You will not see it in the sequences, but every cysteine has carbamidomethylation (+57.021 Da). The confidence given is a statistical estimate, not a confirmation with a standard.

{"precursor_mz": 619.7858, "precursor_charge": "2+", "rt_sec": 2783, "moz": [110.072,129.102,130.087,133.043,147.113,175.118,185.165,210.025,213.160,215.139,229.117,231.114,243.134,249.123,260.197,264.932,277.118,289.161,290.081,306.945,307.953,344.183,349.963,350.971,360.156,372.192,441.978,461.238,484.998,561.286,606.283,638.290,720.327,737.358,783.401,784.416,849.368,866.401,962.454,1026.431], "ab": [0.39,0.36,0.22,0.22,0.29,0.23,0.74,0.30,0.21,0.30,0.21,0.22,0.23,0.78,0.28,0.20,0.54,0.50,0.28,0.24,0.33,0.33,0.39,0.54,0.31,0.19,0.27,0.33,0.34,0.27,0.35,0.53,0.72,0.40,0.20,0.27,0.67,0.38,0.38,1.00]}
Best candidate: EFLENTTDNR
Estimated confidence: firm
PTMs: none | Molecular formula: C51H79N15O21 | Monoisotopic mass: 1237.5575 Da | Matched intensity: 29% | Bond coverage: 6 of 9 | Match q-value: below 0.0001 | Species: Liquorilactobacillus hordei | Observed mass: 1237.557 Da | Order not fixed by the main ion series: E1-F2, T6-D8
Peaks accounted for: 175.118 [y_1+], 249.123 [a_2+], 277.118 [b_2+], 289.161 [y_2+], 372.192 [b_3-H2O+], 606.283 [y_5+], 720.327 [y_6+], 849.368 [y_7+], 962.454 [y_8+]
Further peaks fit a co-eluting peptide: VICEVYNADR (2+), giving 213.160 [b_2+], 638.290 [y_5+], 737.358 [y_6+], 866.401 [y_7+], 1026.431 [y_8+]

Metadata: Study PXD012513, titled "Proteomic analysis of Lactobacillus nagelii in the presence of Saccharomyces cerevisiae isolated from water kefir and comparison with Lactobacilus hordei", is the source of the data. Sample details: organism: Liquorilactobacillus hordei; strain: TMW 1.1822; material: whole culture cells; treatment: none (single culture); time: 10 hour; medium: water kefir medium. Peptides were generated by digestion with trypsin. Acquired on Q Exactive HF with HCD.